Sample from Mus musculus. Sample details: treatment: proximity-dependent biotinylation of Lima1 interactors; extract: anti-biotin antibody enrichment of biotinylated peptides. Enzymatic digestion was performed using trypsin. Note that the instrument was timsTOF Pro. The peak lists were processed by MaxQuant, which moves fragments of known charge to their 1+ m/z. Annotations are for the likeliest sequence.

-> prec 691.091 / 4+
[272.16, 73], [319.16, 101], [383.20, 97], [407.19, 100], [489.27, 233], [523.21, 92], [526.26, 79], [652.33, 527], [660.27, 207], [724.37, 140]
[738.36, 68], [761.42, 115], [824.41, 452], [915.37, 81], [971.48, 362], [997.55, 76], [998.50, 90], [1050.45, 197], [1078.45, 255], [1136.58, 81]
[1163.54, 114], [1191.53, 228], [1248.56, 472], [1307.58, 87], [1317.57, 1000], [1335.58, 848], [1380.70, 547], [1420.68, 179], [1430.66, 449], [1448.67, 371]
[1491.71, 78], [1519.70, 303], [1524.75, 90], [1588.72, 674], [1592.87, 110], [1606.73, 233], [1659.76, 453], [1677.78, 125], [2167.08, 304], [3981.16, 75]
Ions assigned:
y3 +N[Deamidated]GK 319.16
y5 +AV 489.27
y6 +Y 652.33
y8 +TA 824.41
y9 +F 971.48
b4 523.21
b5 +H 660.27
b9 1078.45
b10 +L 1191.53
b11 +G 1248.56
b12 +S 1335.58
b13 +L 1448.67
b14 +A 1519.70
b15 +S 1606.73
b16 +A 1677.78
b12-18 1317.57
b13-18 1430.66
b15-18 1588.72
b16-18 1659.76
a9 1050.45
a10 1163.54
a13 1420.68
a14 1491.71
SLA internal 272.16
TAYA internal 407.19
Candidates, best first:
1. MTH[Oxidation]HHPTGYLGSLASALFTAYAVN[Deamidated]GK (possible, 40%)
2. MTHH[Oxidation]HPTGYLGSLASALFTAYAVN[Deamidated]GK (possible, 40%)
3. M[Oxidation]THHHPTGYLGSLASALFTAYAVN[Deamidated]GK (unlikely, 10%)
These differ only in where the modification sits.
Protein: ADP-ribosylhydrolase ARH1 (Adprh, P54923)
Taxon: Mus musculus